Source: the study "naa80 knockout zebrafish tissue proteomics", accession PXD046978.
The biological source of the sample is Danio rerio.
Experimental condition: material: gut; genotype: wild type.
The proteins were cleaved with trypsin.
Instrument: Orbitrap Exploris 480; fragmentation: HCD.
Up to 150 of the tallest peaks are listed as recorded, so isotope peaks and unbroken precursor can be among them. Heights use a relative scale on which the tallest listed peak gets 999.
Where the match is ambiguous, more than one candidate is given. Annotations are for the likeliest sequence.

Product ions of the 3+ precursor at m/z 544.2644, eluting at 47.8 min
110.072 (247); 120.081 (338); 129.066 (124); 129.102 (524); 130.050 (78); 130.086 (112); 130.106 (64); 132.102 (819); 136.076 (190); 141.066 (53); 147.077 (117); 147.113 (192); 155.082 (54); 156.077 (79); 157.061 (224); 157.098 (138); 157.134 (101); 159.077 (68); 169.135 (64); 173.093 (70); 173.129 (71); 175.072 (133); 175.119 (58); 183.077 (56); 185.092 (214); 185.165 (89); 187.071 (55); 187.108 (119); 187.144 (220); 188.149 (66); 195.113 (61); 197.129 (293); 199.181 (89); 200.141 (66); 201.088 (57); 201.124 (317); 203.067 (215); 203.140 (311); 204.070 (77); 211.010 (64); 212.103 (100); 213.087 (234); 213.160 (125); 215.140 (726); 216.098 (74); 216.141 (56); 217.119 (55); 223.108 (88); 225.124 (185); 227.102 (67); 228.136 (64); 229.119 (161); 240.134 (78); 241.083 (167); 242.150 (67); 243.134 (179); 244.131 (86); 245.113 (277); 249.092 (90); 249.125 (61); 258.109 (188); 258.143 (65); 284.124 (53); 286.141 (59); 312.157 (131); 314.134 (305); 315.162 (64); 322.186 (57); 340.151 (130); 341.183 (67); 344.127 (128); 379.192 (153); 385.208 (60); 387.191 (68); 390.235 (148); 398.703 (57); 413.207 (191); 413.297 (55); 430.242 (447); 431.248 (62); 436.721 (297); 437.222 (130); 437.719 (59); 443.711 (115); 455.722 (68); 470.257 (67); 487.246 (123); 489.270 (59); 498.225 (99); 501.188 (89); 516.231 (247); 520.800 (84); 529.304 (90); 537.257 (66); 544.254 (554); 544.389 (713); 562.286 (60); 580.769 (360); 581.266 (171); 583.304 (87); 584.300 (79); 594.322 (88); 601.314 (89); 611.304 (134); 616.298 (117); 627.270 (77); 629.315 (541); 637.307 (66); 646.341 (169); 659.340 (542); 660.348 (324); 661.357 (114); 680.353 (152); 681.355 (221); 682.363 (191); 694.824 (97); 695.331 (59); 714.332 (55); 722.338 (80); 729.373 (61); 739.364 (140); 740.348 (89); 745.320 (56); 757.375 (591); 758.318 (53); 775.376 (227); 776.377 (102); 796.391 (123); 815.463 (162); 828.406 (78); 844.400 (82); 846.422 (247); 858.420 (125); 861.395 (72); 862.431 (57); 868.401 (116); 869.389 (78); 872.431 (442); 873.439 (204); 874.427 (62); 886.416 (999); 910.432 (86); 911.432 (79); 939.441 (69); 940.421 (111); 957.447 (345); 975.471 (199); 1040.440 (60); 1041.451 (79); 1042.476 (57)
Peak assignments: 147.113 [y(1)] | 390.235 [y(4)] | 562.286 [y(6)] | 659.340 [y(7)] | 796.391 [y(8)] | 398.703 [y(8)++] | 910.432 [y(9)] | 455.722 [y(9)++] | 537.257 [y(10)++] | 580.769 [y(11)++] | 637.307 [y(12)++] | 694.824 [y(13)++] | 243.134 [b(2)] | 129.102 [y(1)-H2O] | 130.086 [y(1)-NH3] | 187.108 [y(4)-NH3++] | 487.246 [y(5)-H2O] | 244.131 [y(5)-H2O++] | 225.124 [b(2)-H2O] | 340.151 [b(3)-H2O] | 215.140 [a(2)] | 110.072 [imm(H)] | 136.076 [imm(Y)] | 130.106 [y(1)-H2O iso1] | 216.141 [a(2) iso1] | 581.266 [y(11)++ iso1] | 660.348 [y(7) iso1] | 661.357 [y(7) iso2] | 695.331 [y(13)++ iso1] | 911.432 [y(9) iso1]
Putative peptide: ELDLSYNHPGDSGVK
Confidence: 0.99
PTMs: none
Theoretical neutral mass: 1629.7635 Da
Precursor mass error: +4.8 ppm
Explained intensity: 23%
Order taken from the database: E1-L2, G10-D11, S12-V14